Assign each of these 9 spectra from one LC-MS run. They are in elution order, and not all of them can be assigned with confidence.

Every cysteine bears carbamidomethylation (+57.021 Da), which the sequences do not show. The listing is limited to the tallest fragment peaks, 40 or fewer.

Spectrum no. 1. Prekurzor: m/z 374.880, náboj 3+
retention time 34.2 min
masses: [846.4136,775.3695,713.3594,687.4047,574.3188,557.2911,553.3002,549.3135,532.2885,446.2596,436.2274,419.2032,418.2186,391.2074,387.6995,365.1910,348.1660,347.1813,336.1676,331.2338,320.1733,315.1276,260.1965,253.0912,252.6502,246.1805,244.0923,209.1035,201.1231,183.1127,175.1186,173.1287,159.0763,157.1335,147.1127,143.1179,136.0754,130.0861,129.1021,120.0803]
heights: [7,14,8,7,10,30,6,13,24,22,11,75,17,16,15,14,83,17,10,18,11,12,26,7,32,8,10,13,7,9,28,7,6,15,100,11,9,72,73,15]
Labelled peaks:
| m/z | ion |
|---|---|
| 129.1021 | y(1)-H2O |
| 130.0861 | y(1)-NH3 |
| 147.1127 | y(1) |
| 209.1035 | internal-HA |
| 244.0923 | internal-QD |
| 260.1965 | y(2) |
| 315.1276 | internal-QDA |
| 331.2338 | y(3) |
| 347.1813 | b(3)-H2O |
| 348.1660 | b(3)-NH3 |
| 365.1910 | b(3) |
| 387.6995 | b(7)-H2O++ |
| 418.2186 | b(4)-H2O |
| 419.2032 | b(4)-NH3 |
| 436.2274 | b(4) |
| 446.2596 | y(4) |
| 532.2885 | b(5)-NH3 |
| 549.3135 | b(5) |
| 557.2911 | y(5)-NH3 |
| 574.3188 | y(5) |
| 687.4047 | y(6) |
| 775.3695 | b(7)-NH3 |
| 846.4136 | b(8)-NH3 |
ID: QVHALQDAIK (confidence 0.99)
Formula: C49H83N15O15; Protein match: DUF1254 domain-containing protein (Rmet_5225, Q1LCP2)

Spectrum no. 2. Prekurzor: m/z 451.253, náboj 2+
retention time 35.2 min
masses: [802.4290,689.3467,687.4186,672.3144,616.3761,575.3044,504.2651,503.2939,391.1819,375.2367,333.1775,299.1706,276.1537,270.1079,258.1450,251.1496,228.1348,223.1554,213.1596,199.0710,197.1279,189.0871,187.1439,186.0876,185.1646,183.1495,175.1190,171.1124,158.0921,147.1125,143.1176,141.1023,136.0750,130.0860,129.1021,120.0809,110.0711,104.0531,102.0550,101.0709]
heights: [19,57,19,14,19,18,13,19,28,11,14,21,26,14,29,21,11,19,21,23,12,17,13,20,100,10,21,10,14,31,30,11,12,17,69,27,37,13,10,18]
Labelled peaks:
| m/z | ion |
|---|---|
| 102.0550 | imm. E |
| 129.1021 | y(1)-H2O |
| 130.0860 | y(1)-NH3 |
| 147.1125 | y(1) |
| 158.0921 | internal-NA-CO |
| 185.1646 | a(2) |
| 186.0876 | internal-NA |
| 213.1596 | b(2) |
| 228.1348 | internal-LN |
| 258.1450 | y(2)-H2O |
| 276.1537 | y(2) |
| 299.1706 | internal-LNA |
| 391.1819 | y(3) |
| 504.2651 | y(4) |
| 575.3044 | y(5) |
| 672.3144 | y(6)-NH3 |
| 689.3467 | y(6) |
| 802.4290 | y(7) |
ID: VLNALDEK (confidence 0.99)
Formula: C39H68N10O14; Protein match: 3-isopropylmalate dehydrogenase (leuB, Q1LKH7)

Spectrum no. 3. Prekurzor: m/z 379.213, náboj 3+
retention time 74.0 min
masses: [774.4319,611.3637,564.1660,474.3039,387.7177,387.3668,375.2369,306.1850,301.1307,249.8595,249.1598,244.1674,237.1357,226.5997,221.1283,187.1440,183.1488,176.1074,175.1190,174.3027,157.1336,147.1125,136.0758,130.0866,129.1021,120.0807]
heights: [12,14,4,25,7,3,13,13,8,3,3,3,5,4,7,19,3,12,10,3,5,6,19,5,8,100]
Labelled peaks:
| m/z | ion |
|---|---|
| 120.0807 | imm. F |
| 136.0758 | imm. Y |
| 175.1190 | y(1) |
| 221.1283 | a(2) |
| 237.1357 | internal-HV |
| 301.1307 | internal-YH |
| 306.1850 | y(5)++ |
| 375.2369 | y(3) |
| 387.7177 | y(6)++ |
| 474.3039 | y(4) |
| 611.3637 | y(5) |
| 774.4319 | y(6) |
ID: FTLYHVLSR (confidence 0.99)
Formula: C54H82N14O13; Protein match: Subunit of the phenylacetyl-CoA oxygenase/reductase (paaJ, Q1LHY1)

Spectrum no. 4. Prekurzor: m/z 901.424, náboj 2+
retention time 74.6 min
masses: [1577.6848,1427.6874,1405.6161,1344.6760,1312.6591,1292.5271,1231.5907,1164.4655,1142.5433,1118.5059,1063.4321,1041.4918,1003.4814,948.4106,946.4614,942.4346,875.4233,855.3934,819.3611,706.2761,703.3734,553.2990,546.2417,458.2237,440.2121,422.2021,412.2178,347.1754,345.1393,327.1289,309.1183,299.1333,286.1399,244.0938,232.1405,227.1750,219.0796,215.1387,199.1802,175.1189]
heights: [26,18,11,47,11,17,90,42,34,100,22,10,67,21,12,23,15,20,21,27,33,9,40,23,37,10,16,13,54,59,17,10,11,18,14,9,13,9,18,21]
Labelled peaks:
| m/z | ion |
|---|---|
| 175.1189 | y(1) |
| 219.0796 | b(2) |
| 855.3934 | y(7) |
| 942.4346 | y(8) |
| 1041.4918 | y(9) |
| 1142.5433 | y(10) |
| 1312.6591 | y(12) |
| 1427.6874 | y(13) |
ID: AM(ox)GVDGITVSPGYAYER (confidence 0.90)
Formula: C78H120N20O27S; Protein match: Hopanoid biosynthesis associated radical SAM protein (hpnH, Q1LFP1)
Another precursor seems to contribute: ENTIIIDGAGDASAIEGR (2+), giving y(2) 232.1405, b(2) 244.0938, b(3) 345.1393, b(4) 458.2237, y(7) 703.3734, y(9) 875.4233, y(10) 946.4614, y(11) 1003.4814, y(12) 1118.5059, y(13) 1231.5907, y(14) 1344.6760

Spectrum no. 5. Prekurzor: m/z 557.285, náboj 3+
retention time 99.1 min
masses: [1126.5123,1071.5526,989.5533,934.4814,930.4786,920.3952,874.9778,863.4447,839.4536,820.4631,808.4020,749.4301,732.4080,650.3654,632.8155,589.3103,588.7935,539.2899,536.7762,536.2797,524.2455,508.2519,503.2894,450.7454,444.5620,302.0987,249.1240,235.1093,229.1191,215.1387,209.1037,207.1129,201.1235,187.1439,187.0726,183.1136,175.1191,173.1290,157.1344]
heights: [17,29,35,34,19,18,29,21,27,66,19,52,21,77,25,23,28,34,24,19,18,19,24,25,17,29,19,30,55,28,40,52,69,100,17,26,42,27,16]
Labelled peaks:
| m/z | ion |
|---|---|
| 201.1235 | a(2) |
| 229.1191 | b(2) |
| 302.0987 | internal-DAD |
| 536.2797 | y(10)++ |
| 536.7762 | y(10)++ 13C |
| 732.4080 | y(7) |
| 863.4447 | y(8) |
| 934.4814 | y(9) |
| 1071.5526 | y(10) |
| 1126.5123 | b(11) |
ID: LDADIAHAMMGINAVK (confidence 0.90)
Formula: C71H120N20O22S2; Protein match: Chorismate synthase (aroC, Q1LPA2)

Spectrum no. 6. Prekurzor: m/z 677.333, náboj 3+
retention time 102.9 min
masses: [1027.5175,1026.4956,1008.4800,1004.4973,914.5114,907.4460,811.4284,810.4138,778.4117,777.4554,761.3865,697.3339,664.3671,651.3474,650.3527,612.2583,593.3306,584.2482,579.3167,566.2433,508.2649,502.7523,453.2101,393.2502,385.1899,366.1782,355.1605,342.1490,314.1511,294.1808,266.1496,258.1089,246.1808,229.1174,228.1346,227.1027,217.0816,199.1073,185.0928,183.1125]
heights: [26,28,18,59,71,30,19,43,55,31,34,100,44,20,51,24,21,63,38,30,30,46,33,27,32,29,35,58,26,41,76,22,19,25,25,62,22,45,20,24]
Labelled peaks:
| m/z | ion |
|---|---|
| 199.1073 | internal-PE-CO |
| 217.0816 | internal-TD |
| 227.1027 | internal-PE |
| 229.1174 | b(2) |
| 246.1808 | y(2) |
| 258.1089 | internal-EQ |
| 355.1605 | internal-PEQ |
| 366.1782 | b(3) |
| 393.2502 | y(3) |
| 453.2101 | b(4) |
| 502.7523 | y(9)++ |
| 566.2433 | b(5)-H2O |
| 579.3167 | y(5) |
| 584.2482 | b(5) |
| 612.2583 | internal-PEQAAD |
| 650.3527 | y(6) |
| 697.3339 | b(6) |
| 761.3865 | y(7)-NH3 |
| 778.4117 | y(7) |
| 810.4138 | b(7) |
| 907.4460 | y(8) |
| 1004.4973 | y(9) |
| 1008.4800 | b(9)-H2O |
| 1026.4956 | b(9) |
ID: LDHSMLLTDPEQAADFVK (confidence 0.99)
Formula: C89H140N22O30S; Protein match: Fructose-1,6-bisphosphate aldolase (cbbA3, Q1LR37)

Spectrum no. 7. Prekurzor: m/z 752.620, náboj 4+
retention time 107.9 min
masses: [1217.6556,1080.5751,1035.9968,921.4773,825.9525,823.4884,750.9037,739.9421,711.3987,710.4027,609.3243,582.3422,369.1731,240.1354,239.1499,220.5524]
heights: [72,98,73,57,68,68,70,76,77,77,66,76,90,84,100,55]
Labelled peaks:
| m/z | ion |
|---|---|
| 239.1499 | b(2)-H2O |
| 240.1354 | b(2)-NH3 |
| 369.1731 | b(3)-NH3 |
| 582.3422 | y(4) |
| 609.3243 | y(9)++ |
| 710.4027 | y(5) |
| 823.4884 | y(6) |
| 1080.5751 | y(8) |
| 1217.6556 | y(9) |
ID: QKEEFVNSVM(ox)NHTMVHEQLQFFLR (confidence 0.35); or QKEEFVNSVMNHTM(ox)VHEQLQFFLR (confidence 0.25)
The doubt is over which residue is modified.

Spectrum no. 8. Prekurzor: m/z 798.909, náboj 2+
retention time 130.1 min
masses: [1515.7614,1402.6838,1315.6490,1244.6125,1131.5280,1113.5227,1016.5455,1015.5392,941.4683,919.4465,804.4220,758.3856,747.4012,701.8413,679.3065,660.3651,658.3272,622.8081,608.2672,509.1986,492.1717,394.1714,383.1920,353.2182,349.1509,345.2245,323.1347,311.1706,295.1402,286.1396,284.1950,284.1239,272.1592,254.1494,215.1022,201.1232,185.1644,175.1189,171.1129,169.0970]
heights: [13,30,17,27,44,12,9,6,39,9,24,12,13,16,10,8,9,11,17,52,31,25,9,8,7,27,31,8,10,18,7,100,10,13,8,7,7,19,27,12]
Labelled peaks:
| m/z | ion |
|---|---|
| 175.1189 | y(1) |
| 1015.5392 | y(9) |
ID: (pyro)-QDELLAESPETLLR (confidence 0.60)

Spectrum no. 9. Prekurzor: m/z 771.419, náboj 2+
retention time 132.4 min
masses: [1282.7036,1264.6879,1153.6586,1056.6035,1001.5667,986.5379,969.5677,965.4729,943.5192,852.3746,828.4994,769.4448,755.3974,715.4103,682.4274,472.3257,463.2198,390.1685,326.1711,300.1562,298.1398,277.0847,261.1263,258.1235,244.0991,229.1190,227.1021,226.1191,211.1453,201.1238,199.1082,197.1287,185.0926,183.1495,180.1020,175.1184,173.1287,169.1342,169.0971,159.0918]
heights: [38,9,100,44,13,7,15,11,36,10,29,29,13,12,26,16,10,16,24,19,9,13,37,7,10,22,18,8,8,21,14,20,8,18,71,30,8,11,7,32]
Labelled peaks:
| m/z | ion |
|---|---|
| 159.0918 | imm. W |
| 175.1184 | y(1) |
| 201.1238 | a(2) |
| 229.1190 | b(2) |
| 300.1562 | b(3) |
| 682.4274 | y(6) |
| 769.4448 | y(7) |
| 969.5677 | y(9) |
| 1056.6035 | y(10) |
ID: DLAWSSLSPPLLSR (confidence 0.99)
Formula: C70H112N18O21; Protein match: DUF1853 family protein (Rmet_1398, Q1LNJ5)

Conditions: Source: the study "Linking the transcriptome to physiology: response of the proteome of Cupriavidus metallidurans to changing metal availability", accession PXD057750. Organism: Cupriavidus metallidurans CH34. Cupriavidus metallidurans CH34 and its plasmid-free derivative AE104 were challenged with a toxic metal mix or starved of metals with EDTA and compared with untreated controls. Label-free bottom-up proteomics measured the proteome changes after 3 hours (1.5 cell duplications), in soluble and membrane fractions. Proteolytic enzyme: trypsin. Instrument: Orbitrap Exploris 480; fragmentation: HCD.